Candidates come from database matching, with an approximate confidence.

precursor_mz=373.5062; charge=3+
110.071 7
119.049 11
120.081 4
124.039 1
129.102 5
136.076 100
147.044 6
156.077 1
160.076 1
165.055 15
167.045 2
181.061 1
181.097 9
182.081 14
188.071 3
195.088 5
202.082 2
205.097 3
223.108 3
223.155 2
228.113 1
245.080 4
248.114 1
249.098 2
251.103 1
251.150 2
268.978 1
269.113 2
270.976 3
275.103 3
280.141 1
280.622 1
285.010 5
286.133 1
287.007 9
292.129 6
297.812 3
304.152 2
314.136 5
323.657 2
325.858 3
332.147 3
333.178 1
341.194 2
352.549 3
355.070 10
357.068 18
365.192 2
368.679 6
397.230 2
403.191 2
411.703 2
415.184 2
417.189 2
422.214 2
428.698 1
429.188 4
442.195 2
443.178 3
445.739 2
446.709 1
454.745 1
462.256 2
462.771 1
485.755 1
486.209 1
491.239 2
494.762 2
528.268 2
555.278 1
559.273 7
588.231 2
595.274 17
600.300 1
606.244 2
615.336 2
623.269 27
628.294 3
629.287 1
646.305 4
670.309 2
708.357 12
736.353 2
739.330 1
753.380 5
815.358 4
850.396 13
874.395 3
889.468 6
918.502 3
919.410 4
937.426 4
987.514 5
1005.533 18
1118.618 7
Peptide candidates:
* YQHGHINSY (99%)
PTMs: none
Chemical formula: C50H67N15O15
Theoretical neutral mass: 1117.4941 Da
Error: +2.4 ppm
Cleavages seen: 7 of 8
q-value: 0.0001
Measured neutral mass: 1117.497 Da
Order not fixed by the main ion series: Y1-Q2
Annotation: 182.081 y1 +Y; 269.113 y2 +S; 292.129 b2 +YQ; 429.188 b3 +H; 486.209 b4 +G; 623.269 b5 +H; 736.353 b6 +I; 368.679 b6(2+); 850.396 b7 +N; 937.426 b8 +S; 251.103 y2-H2O; 275.103 b2-NH3; 606.244 b5-NH3; 417.189 b7-NH3(2+); 919.410 b8-H2O; 595.274 a5; 708.357 a6; 195.088 internal HG; 202.082 internal NS; 223.155 internal HI-CO; 251.150 internal HI; 332.147 internal HGH; 365.192 internal HIN; 422.214 internal GHIN; 110.071 immonium H; 136.076 immonium Y

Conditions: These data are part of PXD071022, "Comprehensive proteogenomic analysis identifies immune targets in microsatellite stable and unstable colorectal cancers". The sample is from Homo sapiens. Sample conditions: material: primary tumor tissue (colon); clinical group: colorectal adenocarcinoma; extract: HLA class I peptides (W6/32 immunoprecipitation). Digestion protocol: none (no protease). Measured on Orbitrap Ascend.